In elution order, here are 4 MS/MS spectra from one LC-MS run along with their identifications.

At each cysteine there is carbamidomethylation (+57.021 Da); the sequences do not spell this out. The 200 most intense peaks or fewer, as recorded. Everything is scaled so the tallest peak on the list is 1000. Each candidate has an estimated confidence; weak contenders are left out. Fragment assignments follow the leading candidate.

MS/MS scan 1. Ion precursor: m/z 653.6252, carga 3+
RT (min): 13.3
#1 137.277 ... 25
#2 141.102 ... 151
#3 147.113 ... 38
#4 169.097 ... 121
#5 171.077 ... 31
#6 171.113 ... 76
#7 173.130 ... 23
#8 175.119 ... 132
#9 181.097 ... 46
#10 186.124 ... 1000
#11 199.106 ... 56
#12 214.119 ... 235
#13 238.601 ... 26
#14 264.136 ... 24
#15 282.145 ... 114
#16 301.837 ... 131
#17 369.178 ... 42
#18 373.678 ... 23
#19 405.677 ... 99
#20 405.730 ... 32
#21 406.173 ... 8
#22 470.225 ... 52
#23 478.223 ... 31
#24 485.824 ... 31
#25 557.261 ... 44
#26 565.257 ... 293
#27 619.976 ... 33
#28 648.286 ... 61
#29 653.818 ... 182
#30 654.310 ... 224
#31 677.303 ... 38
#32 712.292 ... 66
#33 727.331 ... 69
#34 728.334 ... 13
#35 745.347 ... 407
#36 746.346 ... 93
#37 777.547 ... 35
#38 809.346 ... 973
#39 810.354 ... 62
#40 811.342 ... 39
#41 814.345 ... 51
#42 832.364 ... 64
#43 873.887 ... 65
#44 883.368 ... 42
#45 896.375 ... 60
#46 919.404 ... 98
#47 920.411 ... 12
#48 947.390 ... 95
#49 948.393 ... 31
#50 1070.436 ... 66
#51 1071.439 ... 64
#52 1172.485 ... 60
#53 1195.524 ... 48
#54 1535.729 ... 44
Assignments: 171.113 -> int(PT-CO) | 175.119 -> y1 | 181.097 -> int(PT-H2O) | 186.124 -> a2 | 199.106 -> int(PT) | 214.119 -> b2 | 478.223 -> y4 | 565.257 -> y5 | 712.292 -> y6 | 745.347 -> y7-CH4SO | 746.346 -> y7-CH4SO isotope | 809.346 -> y7 | 810.354 -> y7 isotope | 896.375 -> y8 | 919.404 -> y9-CH4SO | 920.411 -> y9-CH4SO isotope | 1070.436 -> y10 | 1071.439 -> y10 isotope
Best hit: NVPTTSTSTSSSPM[Oxidation]STSDR, probable, 90%

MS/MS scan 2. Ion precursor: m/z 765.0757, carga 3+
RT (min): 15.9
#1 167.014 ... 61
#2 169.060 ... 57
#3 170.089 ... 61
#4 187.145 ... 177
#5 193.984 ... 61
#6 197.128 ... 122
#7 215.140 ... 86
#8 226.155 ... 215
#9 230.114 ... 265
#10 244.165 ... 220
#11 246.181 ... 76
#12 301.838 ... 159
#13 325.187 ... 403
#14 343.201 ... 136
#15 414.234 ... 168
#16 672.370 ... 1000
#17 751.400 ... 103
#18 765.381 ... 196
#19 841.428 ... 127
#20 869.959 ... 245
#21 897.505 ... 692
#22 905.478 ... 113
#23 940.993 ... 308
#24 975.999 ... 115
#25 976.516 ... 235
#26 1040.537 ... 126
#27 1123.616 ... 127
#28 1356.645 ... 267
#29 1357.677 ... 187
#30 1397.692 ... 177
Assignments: 187.145 -> a2 | 197.128 -> b2-H2O | 215.140 -> b2 | 226.155 -> int(PK) | 230.114 -> int(TQ) | 246.181 -> y2 | 325.187 -> b3-H2O | 343.201 -> b3 | 414.234 -> b4 | 672.370 -> y6 | 897.505 -> y8 | 975.999 -> y20^2+ | 1123.616 -> b12
Best hit: LTQAAAGPVKADGSEPKPSNQVK, probable, 90%

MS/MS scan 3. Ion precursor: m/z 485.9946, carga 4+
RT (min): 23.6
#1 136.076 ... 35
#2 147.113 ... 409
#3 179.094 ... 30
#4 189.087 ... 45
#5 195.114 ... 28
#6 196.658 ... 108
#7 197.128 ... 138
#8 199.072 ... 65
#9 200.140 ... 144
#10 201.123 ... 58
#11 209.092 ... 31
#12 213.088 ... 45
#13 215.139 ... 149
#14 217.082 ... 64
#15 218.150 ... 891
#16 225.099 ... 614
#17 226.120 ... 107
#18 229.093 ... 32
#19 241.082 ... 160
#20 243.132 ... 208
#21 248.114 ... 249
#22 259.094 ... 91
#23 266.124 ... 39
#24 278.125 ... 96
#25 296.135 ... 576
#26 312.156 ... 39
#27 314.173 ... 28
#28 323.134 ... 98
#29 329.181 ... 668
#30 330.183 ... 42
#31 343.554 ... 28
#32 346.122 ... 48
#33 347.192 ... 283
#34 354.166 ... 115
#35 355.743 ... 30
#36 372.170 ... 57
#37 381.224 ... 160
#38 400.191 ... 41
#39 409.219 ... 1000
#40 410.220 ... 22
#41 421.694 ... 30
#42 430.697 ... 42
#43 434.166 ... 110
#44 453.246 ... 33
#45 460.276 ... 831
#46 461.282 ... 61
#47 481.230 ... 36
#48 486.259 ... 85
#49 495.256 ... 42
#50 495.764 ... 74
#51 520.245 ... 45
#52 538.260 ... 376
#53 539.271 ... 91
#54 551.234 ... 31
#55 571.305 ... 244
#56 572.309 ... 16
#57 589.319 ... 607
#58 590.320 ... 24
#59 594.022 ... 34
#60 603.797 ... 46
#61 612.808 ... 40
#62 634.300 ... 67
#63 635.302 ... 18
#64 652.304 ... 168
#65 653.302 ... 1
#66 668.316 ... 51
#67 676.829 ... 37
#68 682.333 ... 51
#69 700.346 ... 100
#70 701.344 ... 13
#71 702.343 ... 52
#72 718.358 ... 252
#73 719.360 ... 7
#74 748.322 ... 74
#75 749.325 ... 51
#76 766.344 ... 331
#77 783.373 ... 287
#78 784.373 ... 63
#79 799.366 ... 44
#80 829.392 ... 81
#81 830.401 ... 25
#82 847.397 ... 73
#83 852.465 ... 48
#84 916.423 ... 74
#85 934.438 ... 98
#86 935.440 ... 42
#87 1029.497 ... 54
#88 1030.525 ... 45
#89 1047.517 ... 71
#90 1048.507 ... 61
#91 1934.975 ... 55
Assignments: 147.113 -> y1 | 189.087 -> int(SE-CO) | 199.072 -> int(SE-H2O) | 200.140 -> y2-H2O | 201.123 -> y2-NH3 | 215.139 -> int(LE-CO) | 217.082 -> int(SE) | 218.150 -> y2 | 225.099 -> b2 | 229.093 -> int(NN) | 241.082 -> int(EE-H2O) | 243.132 -> int(LE) | 259.094 -> int(EE) | 278.125 -> b3-H2O | 296.135 -> b3 | 314.173 -> int(ALE) | 329.181 -> y3-H2O | 330.183 -> y3-H2O isotope | 346.122 -> int(SEE) | 347.192 -> y3 | 381.224 -> a4 | 409.219 -> b4 | 410.220 -> b4 isotope | 460.276 -> y4 | 461.282 -> y4 isotope | 495.256 -> b9-H2O^2+ | 520.245 -> b5-H2O | 538.260 -> b5 | 539.271 -> b10-NH3^2+ | 571.305 -> y5-H2O | 572.309 -> y5-H2O isotope | 589.319 -> y5 | 590.320 -> y5 isotope | 603.797 -> b11-NH3^2+ | 634.300 -> b6-H2O | 635.302 -> b6-H2O isotope | 652.304 -> b6 | 653.302 -> b6 isotope | 668.316 -> b12-NH3^2+ | 676.829 -> b12^2+ | 700.346 -> y6-H2O | 701.344 -> y6-H2O isotope | 702.343 -> y12^2+ | 718.358 -> y6 | 719.360 -> y6 isotope | 766.344 -> b7 | 829.392 -> y7-H2O | 830.401 -> y7-H2O isotope | 847.397 -> y7 | 916.423 -> y8-H2O | 934.438 -> y8 | 935.440 -> y8 isotope | 1029.497 -> y9-H2O | 1047.517 -> y9
Best hit: HSALENNKLSEEELEAK, confident, 99%

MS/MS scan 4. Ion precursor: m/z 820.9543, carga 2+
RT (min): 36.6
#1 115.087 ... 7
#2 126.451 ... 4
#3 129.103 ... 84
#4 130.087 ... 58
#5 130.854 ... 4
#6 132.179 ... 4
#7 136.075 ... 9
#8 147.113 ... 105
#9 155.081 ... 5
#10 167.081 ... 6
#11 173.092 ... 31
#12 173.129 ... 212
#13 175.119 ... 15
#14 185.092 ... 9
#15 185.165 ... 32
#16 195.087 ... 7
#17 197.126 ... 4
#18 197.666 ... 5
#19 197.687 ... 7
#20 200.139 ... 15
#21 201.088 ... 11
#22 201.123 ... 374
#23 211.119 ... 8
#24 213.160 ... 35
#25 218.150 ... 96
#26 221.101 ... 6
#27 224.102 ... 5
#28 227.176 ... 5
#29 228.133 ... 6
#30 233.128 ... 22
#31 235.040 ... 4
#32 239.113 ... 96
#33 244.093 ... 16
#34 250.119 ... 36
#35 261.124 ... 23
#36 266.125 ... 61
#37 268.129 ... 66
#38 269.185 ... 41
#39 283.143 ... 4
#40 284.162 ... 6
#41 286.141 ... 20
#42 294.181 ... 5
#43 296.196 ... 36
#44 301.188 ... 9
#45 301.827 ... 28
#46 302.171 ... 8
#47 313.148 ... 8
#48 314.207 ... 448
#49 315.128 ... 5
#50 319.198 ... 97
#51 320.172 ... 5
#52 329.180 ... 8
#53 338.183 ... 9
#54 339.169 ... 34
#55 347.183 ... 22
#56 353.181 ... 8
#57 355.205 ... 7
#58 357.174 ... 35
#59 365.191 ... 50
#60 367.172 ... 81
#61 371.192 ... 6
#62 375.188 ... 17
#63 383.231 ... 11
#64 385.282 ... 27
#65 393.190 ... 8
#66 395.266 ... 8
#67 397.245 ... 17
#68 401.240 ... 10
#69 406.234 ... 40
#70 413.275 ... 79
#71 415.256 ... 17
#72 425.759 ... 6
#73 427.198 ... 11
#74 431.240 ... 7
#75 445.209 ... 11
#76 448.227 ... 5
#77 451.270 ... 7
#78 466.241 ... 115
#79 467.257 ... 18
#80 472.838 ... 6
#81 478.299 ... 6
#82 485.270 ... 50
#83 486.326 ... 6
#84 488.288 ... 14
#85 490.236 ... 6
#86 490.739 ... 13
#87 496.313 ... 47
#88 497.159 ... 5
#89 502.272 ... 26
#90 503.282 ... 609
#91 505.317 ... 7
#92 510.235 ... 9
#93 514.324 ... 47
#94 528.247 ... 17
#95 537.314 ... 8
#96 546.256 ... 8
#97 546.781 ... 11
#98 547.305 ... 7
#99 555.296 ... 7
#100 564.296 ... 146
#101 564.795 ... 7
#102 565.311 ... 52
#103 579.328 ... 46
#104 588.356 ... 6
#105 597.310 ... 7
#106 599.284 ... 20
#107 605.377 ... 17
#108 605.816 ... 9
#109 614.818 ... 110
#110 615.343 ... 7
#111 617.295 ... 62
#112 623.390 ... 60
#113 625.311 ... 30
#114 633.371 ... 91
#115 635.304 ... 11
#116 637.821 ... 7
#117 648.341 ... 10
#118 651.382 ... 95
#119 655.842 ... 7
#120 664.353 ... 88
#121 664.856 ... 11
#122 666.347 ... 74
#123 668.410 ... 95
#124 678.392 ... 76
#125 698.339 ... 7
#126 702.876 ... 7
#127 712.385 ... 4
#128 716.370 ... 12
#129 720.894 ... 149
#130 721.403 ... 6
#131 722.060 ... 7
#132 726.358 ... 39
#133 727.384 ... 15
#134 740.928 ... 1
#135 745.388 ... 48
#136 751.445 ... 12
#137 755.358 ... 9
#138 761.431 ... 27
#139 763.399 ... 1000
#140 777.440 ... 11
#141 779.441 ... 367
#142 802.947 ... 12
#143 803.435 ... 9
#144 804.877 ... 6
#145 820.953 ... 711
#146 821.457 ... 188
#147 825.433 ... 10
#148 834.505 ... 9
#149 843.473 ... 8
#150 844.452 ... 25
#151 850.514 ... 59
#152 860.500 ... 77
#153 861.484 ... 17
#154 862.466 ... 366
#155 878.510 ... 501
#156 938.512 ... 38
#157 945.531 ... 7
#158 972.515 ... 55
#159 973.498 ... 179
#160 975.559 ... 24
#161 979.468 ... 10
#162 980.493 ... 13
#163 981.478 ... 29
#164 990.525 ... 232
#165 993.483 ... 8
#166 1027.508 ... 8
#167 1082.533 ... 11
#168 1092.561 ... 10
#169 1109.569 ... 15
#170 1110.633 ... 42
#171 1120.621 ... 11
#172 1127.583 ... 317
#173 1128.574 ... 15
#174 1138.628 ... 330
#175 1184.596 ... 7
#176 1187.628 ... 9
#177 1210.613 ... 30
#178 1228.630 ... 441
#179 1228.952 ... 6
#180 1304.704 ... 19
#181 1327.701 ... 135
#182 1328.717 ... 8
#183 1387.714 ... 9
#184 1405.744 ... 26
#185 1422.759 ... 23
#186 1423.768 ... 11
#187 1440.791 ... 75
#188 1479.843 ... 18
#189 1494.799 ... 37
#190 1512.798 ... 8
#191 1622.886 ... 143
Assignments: 129.103 -> y1-H2O | 130.087 -> y1-NH3 | 136.075 -> imm(Y) | 147.113 -> y1 | 155.081 -> int(TA-H2O) | 167.081 -> int(PS-H2O) | 173.092 -> int(TA) | 173.129 -> a2 | 185.092 -> int(PS) | 185.165 -> int(LV-CO) | 200.139 -> y2-H2O | 201.123 -> b2 | 211.119 -> int(TH-CO) | 213.160 -> int(LV) | 218.150 -> y2 | 221.101 -> int(TH-H2O) | 227.176 -> int(IL) | 228.133 -> int(QV) | 233.128 -> int(PY-CO) | 239.113 -> int(TH) | 261.124 -> int(PY) | 266.125 -> int(HQ) | 268.129 -> int(PST-H2O) | 286.141 -> int(PST) | 296.196 -> b3-H2O | 301.188 -> y3-H2O | 302.171 -> y3-NH3 | 314.207 -> b3 | 319.198 -> y3 | 320.172 -> int(VTH-H2O) | 338.183 -> int(VTH) | 357.174 -> int(PSTA) | 365.191 -> int(HQV) | 367.172 -> int(THQ) | 385.282 -> a4 | 395.266 -> b4-H2O | 406.234 -> y4 | 413.275 -> b4 | 445.209 -> int(PYPS) | 451.270 -> int(LVTH) | 466.241 -> int(VTHQ) | 485.270 -> y5-H2O | 486.326 -> a5 | 488.288 -> b9^2+ | 496.313 -> b5-H2O | 503.282 -> y5 | 514.324 -> b5 | 546.256 -> int(PYPST) | 555.296 -> y10-H2O^2+ | 564.296 -> y10^2+ | 564.795 -> y10^2+ isotope | 605.816 -> y11-H2O^2+ | 614.818 -> y11^2+ | 617.295 -> int(PYPSTA) | 623.390 -> a6 | 633.371 -> b6-H2O | 648.341 -> y6-H2O | 651.382 -> b6 | 655.842 -> y12-NH3^2+ | 664.353 -> y12^2+ | 664.856 -> y12^2+ isotope | 666.347 -> y6 | 712.385 -> b13^2+ | 720.894 -> y13^2+ | 745.388 -> y7-H2O | 751.445 -> a7 | 761.431 -> b7-H2O | 763.399 -> y7 | 777.440 -> y14^2+ | 779.441 -> b7 | 820.953 -> parent^2+ | 821.457 -> parent^2+ isotope | 844.452 -> y8-H2O | 850.514 -> a8 | 860.500 -> b8-H2O | 861.484 -> b8-NH3 | 862.466 -> y8 | 878.510 -> b8 | 972.515 -> y9-H2O | 973.498 -> y9-NH3 | 975.559 -> b9 | 990.525 -> y9 | 1109.569 -> y10-H2O | 1110.633 -> a10 | 1120.621 -> b10-H2O | 1127.583 -> y10 | 1138.628 -> b10 | 1210.613 -> y11-H2O | 1228.630 -> y11 | 1304.704 -> b12-H2O | 1327.701 -> y12 | 1405.744 -> b13-H2O | 1440.791 -> y13 | 1494.799 -> b14
Best hit: SILVTHQVPYPSTAK, confident, 99%

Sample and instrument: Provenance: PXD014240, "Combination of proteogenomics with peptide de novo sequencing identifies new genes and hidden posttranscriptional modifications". Sampled organism(s): Sordaria macrospora. Experimental condition: strain: R19027 (wild type); genotype: wild type; genome: PRJNA391581; material: mycelium; time: 7 days; medium: BMM liquid medium; method: trypsin digestion, pH 8. Proteolysis: trypsin.